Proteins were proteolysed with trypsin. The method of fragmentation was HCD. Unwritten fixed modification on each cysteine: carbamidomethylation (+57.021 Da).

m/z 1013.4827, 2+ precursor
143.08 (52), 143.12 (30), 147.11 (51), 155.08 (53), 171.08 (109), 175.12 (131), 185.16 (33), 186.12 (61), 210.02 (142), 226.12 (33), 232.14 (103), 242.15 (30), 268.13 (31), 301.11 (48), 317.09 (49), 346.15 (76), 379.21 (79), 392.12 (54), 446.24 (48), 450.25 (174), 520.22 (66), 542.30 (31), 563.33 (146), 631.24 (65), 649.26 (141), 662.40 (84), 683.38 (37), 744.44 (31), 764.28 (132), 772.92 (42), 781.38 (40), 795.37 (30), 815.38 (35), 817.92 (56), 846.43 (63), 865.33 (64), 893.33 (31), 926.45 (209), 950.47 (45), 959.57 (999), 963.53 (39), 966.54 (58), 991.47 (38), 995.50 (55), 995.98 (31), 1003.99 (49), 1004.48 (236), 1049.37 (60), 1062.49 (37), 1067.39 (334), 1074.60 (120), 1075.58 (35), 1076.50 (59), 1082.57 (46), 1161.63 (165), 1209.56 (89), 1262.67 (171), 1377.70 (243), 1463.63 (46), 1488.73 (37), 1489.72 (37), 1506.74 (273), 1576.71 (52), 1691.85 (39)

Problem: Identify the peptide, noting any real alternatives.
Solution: SSCGKEN(deam)TSDPSLVIAFGR (very strong)

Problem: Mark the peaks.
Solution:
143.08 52 unknown
143.12 30 unknown
147.11 51 unknown
155.08 53 unknown
171.08 109 unknown
175.12 131 y1
185.16 33 unknown
186.12 61 internal-GK
210.02 142 unknown
226.12 33 unknown
232.14 103 y2
242.15 30 unknown
268.13 31 unknown
301.11 48 unknown
317.09 49 b3-H2O
346.15 76 internal-CGK
379.21 79 y3
392.12 54 b4
446.24 48 unknown
450.25 174 y4
520.22 66 b5
542.30 31 unknown
563.33 146 y5
631.24 65 b6-H2O
649.26 141 b6
662.40 84 y6
683.38 37 unknown
744.44 31 unknown
764.28 132 b7
772.92 42 unknown
781.38 40 unknown
795.37 30 unknown
815.38 35 b16-H2O++
817.92 56 y15++
846.43 63 y16++
865.33 64 b8
893.33 31 unknown
926.45 209 y17++
950.47 45 unknown
959.57 999 y9
963.53 39 unknown
966.54 58 unknown
991.47 38 unknown
995.50 55 unknown
995.98 31 unknown
1003.99 49 unknown
1004.48 236 precursor-H2O++
1049.37 60 unknown
1062.49 37 unknown
1067.39 334 b10
1074.60 120 y10
1075.58 35 unknown
1076.50 59 unknown
1082.57 46 unknown
1161.63 165 y11
1209.56 89 unknown
1262.67 171 y12
1377.70 243 y13
1463.63 46 b14
1488.73 37 y14-H2O
1489.72 37 y14-NH3
1506.74 273 y14
1576.71 52 b15
1691.85 39 y16